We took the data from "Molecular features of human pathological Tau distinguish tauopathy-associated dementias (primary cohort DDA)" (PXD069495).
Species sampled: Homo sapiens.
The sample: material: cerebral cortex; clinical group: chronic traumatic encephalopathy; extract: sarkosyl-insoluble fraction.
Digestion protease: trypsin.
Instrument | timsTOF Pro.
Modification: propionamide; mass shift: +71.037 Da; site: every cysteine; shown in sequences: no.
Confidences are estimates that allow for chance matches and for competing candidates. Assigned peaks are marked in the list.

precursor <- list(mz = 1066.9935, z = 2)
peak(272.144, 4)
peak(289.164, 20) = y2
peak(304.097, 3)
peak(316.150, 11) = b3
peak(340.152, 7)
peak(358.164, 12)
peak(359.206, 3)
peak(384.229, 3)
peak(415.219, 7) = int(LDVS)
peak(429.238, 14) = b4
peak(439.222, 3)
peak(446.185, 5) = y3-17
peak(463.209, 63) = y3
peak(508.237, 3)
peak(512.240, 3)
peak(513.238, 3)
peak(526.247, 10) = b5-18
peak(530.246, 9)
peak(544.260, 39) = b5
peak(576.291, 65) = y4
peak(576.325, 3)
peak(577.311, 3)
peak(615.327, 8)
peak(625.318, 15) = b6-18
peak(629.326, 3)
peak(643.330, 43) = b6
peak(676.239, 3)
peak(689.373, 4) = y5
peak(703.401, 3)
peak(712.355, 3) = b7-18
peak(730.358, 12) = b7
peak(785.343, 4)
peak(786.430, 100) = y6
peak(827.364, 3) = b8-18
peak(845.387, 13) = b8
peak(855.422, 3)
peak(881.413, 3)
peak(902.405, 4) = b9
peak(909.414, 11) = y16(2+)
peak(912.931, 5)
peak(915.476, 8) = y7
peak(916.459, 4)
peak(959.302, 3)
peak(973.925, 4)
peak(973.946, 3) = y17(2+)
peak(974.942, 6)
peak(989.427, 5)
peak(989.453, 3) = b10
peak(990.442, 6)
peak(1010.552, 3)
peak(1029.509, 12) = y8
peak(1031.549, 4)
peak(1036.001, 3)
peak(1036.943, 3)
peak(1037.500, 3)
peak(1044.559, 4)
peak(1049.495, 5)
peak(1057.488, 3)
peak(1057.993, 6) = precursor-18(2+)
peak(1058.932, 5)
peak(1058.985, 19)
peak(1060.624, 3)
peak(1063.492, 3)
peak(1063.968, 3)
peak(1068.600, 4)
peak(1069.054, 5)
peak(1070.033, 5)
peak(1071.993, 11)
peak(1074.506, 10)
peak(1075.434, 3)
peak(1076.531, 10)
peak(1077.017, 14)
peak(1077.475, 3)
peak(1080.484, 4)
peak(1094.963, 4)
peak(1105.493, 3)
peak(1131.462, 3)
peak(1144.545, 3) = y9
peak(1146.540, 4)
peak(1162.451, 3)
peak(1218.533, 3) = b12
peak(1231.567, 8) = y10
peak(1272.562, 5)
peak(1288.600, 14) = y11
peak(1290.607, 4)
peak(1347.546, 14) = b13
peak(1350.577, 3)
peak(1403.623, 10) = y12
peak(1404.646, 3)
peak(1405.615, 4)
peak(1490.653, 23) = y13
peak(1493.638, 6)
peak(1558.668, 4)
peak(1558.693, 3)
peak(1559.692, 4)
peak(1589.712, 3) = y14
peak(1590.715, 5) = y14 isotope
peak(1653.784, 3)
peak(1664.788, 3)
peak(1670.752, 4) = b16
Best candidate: SVELDVSDGSDNEPILCNR - firm
Mods: only the fixed ones
Chemical formula: C86H141N25O36S
Monoisotopic mass: 2131.9692 Da
Explained intensity: 65%
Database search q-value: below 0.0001
From protein: Inactive phospholipase C-like protein 1 (PLCL1, Q15111)
Protein's organism: Homo sapiens
Neutral mass: 2131.972 Da